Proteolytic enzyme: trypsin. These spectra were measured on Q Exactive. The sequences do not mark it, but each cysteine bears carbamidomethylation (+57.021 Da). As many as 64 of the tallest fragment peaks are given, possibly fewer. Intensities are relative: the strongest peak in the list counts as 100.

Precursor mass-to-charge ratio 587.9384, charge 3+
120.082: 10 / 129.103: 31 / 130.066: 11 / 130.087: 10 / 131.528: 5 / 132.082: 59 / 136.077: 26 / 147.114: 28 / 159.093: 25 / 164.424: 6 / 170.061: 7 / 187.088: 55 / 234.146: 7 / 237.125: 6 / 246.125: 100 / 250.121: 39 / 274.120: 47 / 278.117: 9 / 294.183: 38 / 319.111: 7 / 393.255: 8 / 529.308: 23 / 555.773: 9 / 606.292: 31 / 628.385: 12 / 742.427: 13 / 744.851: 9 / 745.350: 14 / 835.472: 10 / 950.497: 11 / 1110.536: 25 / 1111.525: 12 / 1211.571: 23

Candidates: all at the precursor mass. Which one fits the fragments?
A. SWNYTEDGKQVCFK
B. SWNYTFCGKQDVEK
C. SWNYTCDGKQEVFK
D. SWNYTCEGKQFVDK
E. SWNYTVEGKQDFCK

Candidate C.

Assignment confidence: firm, 99%
Explained peaks:
y1 147.114
y2 294.183
y3 393.255
y7 835.472
y8 950.497
y9 1110.536
y9(2+) 555.773
y10 1211.571
y10(2+) 606.292
y12(2+) 744.851
b2 274.120
y1-H2O 129.103
y1-NH3 130.087
a2 246.125
int. NY-CO 250.121
int. NY 278.117
imm. F 120.082
imm. Y 136.077
imm. W 159.093
y12(2+)+i 745.350